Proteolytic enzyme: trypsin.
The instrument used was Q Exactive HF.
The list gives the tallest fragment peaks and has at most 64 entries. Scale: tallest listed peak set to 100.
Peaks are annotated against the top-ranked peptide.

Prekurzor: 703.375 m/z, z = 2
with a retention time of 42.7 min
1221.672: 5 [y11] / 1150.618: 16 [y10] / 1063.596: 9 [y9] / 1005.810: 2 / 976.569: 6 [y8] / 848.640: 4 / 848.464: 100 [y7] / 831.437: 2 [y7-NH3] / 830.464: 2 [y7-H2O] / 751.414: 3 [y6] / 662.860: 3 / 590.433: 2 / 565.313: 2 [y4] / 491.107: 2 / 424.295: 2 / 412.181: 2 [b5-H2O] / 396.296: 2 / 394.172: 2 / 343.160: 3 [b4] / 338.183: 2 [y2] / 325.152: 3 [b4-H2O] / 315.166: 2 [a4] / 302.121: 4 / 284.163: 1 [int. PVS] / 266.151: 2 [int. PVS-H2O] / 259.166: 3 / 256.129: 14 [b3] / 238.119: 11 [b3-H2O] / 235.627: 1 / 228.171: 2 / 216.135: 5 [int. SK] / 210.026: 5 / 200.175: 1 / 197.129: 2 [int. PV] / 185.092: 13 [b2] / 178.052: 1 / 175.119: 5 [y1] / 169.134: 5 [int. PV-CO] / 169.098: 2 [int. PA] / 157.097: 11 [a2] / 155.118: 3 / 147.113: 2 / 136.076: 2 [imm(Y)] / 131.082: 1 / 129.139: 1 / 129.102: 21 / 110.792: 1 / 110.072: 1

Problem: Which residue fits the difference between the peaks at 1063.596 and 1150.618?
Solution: The spacing of 87.022 matches serine (S), whose residue mass is 87.032.

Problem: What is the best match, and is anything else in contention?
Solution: {"SPASSKPVSINYR": 0.99}

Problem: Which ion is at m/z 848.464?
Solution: The m/z 848.464 peak is y7, meaning the last 7 residues (PVSINYR), charge 1+.